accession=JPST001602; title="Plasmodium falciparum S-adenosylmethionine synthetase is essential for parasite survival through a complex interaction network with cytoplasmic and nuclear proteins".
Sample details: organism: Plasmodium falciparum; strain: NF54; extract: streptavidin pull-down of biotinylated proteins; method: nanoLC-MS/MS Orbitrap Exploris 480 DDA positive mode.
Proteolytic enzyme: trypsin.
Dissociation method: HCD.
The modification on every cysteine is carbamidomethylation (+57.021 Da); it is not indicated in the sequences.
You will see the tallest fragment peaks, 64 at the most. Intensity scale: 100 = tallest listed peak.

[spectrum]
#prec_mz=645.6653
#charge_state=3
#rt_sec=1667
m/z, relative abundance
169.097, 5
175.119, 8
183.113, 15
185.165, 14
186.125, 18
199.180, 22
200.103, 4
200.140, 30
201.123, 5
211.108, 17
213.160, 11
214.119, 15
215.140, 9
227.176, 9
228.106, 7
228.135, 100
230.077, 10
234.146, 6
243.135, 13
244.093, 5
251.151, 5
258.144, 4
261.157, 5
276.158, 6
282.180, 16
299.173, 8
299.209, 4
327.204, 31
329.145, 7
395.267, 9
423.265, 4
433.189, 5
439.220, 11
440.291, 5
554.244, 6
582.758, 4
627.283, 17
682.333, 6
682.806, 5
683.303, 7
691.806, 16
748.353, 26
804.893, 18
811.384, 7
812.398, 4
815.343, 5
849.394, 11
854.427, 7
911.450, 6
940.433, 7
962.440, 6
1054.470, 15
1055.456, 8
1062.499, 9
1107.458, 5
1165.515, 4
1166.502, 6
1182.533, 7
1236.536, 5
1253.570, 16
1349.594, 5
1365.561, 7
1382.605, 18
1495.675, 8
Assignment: INVLIEAQNEEKDYEK, high, 99%
Modified residues: none; Chemical formula: C84H135N21O31; Theoretical neutral mass: 1933.9633 Da; Precursor error: +5.6 ppm; Intensity explained: 77%; Backbone bonds with an ion: 14 of 15; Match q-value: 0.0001; Observed mass: 1933.974 Da
Peak identities:
228.135  b2
327.204  b3
200.140  a2
748.353  y12 2+
199.180  internal LI-CO
186.125  internal NV-CO
804.893  y13 2+
1382.605  y11
627.283  y10 2+
211.108  b2-NH3
1253.570  y10
691.806  y11 2+
1054.470  y8
214.119  internal NV
185.165  internal VL-CO
243.135  internal IE
213.160  internal VL
439.220  y3
215.140  internal IE-CO
227.176  internal LI
1495.675  y12
1182.533  y9
854.427  y14 2+
811.384  y6
940.433  y7
683.303  y11-NH3 2+
329.145  internal EAQ
1365.561  y11-NH3
911.450  y15 2+
554.244  y4
276.158  y2
682.333  y5
1236.536  y10-NH3
244.093  internal NE
682.806  y11-H2O 2+
440.291  b4
258.144  y2-H2O
1165.515  y9-NH3
582.758  y9-H2O 2+
423.265  b4-NH3
200.103  internal AQ
299.209  a3